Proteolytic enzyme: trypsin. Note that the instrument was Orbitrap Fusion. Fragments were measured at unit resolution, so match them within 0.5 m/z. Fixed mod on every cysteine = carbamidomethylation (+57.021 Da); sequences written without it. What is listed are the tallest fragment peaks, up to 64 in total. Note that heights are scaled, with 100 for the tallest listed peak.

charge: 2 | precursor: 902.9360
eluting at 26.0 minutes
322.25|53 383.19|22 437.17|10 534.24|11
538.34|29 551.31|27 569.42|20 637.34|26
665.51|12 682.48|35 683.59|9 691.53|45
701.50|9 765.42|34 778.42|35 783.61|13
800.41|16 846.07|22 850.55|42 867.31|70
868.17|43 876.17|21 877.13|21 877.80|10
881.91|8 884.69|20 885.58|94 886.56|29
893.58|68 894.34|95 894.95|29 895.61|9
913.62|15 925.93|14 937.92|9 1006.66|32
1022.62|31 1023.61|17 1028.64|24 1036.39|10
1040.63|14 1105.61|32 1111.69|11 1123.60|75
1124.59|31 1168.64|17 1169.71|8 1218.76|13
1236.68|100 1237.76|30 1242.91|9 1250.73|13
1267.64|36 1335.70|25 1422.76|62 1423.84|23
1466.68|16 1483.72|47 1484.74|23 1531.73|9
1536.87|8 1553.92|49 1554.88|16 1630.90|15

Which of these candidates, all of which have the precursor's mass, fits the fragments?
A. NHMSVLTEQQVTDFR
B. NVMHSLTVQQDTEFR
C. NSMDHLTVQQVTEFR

Answer: A
Matched b and y ions: 22 for A, 10 for B and 5 for C.

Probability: 0.99
Ions assigned: y2 322.25 | b3 383.19 | y3 437.17 | y4 538.34 | b5-18 551.31 | b5 569.42 | y5 637.34 | b6-17 665.51 | b6 682.48 | b6 isotope 683.59 | y6 765.42 | y14^2 846.07 | y7 893.58 | p-18^2 894.34 | y8 1022.62 | y8 isotope 1023.61 | b9 1040.63 | y9 1123.60 | y9 isotope 1124.59 | b10 1168.64 | b10 isotope 1169.71 | y10-18 1218.76 | y10 1236.68 | y10 isotope 1237.76 | b11-17 1250.73 | b11 1267.64 | y11 1335.70 | y12 1422.76 | y12 isotope 1423.84 | b13-17 1466.68 | b13 1483.72 | b13 isotope 1484.74 | y13-17 1536.87 | y13 1553.92 | y13 isotope 1554.88 | b14 1630.90